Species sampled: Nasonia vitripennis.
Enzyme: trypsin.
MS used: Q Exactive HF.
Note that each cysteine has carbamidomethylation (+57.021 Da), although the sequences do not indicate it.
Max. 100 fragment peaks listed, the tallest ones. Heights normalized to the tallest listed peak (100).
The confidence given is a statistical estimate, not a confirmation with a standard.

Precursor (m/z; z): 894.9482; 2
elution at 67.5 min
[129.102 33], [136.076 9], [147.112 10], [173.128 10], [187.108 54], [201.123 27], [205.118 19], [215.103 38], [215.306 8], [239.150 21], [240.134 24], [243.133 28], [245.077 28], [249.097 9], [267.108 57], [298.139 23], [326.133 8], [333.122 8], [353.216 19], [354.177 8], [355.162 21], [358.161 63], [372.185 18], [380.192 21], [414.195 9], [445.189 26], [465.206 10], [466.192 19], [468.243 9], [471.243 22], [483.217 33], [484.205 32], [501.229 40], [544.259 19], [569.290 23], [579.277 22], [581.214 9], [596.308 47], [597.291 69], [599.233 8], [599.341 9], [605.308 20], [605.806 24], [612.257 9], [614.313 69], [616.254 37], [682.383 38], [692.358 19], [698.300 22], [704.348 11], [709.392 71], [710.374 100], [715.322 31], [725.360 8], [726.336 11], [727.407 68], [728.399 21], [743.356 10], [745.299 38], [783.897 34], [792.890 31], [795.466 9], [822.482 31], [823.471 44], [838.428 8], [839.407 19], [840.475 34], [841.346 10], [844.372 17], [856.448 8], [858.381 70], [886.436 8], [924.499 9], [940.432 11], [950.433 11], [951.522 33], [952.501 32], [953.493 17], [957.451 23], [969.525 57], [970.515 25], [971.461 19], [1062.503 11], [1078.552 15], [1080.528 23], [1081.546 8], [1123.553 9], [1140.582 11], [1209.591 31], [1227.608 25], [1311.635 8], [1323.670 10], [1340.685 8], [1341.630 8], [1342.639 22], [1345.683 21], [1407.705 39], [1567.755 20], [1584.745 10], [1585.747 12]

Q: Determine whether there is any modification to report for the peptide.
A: No modifications to list.

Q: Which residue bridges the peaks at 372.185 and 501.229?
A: The gap is 129.044, which matches glutamate (E), residue mass 129.043.

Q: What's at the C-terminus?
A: S, serine.

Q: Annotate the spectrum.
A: y2 +VS (205.118); y10 (1062.503); b3 +QKD (372.185); b4 +E (501.229); b5 +L (614.313); b6 +I (727.407); b7 +L (840.475); b8 +E (969.525); b10 +GN (1140.582); b11 +S (1227.608); b12 +L (1340.685); b14 +ED (1584.745); b14 2+ (792.890); y2-H2O (187.108); y5-H2O (544.259); b2-H2O (239.150); b2-NH3 (240.134); b3-H2O (354.177); b3-NH3 (355.162); b4-H2O (483.217); b4-NH3 (484.205); b5-H2O (596.308); b5-NH3 (597.291); b6-H2O (709.392); b6-NH3 (710.374); b7-H2O (822.482); b7-NH3 (823.471); b8-H2O (951.522); b8-NH3 (952.501); b10-NH3 (1123.553); b11-H2O (1209.591); b11-H2O 2+ (605.308); b11-NH3 2+ (605.806); b12-NH3 (1323.670); b14-NH3 (1567.755); b14-H2O 2+ (783.897); precursor-NH3 2+ (886.436); internal-SL-CO (173.128); internal-SL (201.123); internal-DV (215.103); internal-EL (243.133); internal-DE (245.077); internal-DEL (358.161); internal-LEGN (414.195); internal-SLED (445.189); internal-DELI (471.243); b14 13C (1585.747)

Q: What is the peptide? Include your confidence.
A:
1. QKDELILEGNSLEDVS	99%